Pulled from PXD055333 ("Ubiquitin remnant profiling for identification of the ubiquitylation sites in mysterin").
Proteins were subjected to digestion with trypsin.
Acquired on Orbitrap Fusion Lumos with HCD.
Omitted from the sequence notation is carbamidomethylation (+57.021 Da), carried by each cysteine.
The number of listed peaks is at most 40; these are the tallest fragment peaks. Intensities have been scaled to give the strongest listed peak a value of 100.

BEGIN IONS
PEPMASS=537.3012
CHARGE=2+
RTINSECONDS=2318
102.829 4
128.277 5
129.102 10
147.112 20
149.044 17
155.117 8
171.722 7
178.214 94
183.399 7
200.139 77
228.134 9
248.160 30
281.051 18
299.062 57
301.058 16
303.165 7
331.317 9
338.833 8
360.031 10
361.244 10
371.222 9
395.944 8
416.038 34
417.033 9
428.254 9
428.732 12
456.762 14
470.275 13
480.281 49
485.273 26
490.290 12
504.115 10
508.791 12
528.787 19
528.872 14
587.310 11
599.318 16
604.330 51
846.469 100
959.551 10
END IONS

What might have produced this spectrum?
NLK[+114.0429]NEITK
Match confidence: confident, 99%

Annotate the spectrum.
129.102 (y1-H2O); 147.112 (y1); 200.139 (a2); 228.134 (b2); 248.160 (y2); 361.244 (y3); 470.275 (b3); 480.281 (y7^2); 490.290 (y4); 528.787 (prec-NH3^2); 587.310 (y5-NH3); 599.318 (internal LK[+114.0429]NE); 604.330 (y5); 846.469 (y6); 959.551 (y7)

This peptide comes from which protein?
Coatomer subunit alpha (COPA, P53621), residues 439 to 446.

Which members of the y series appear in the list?
y1, y2, y3, y4, y5, y6 and y7.